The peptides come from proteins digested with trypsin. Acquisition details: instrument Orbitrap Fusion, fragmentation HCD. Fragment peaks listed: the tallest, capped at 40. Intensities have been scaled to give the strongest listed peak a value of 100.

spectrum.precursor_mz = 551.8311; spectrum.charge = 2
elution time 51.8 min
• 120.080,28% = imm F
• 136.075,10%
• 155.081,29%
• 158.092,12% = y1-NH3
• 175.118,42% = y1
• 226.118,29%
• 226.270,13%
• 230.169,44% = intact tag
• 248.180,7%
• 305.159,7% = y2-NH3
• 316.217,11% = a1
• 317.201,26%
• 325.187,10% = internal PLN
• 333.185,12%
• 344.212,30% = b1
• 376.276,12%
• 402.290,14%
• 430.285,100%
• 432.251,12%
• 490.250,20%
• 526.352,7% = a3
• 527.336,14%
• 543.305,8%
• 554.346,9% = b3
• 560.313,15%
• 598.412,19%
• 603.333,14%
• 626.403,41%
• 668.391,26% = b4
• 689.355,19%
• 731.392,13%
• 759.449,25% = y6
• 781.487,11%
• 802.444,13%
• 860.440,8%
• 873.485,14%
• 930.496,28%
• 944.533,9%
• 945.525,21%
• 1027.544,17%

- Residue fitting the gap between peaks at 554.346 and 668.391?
  Delta = 114.045; match: asparagine (N) (residue mass 114.043).

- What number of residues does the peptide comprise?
  It has 7 residues.

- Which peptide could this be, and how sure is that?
  (tmt)-NPLNLFR
ID confidence: secure, 99%

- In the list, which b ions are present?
  b1, b3 and b4.

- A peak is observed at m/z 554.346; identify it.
  What appears at m/z 554.346 is b3, namely the first 3 residues (NPL), charge 1+.

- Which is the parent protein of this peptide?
  Suppressor of tumorigenicity 7 protein (ST7, Q9NRC1), residues 138 to 144; it is shared, with other genes numbering 1.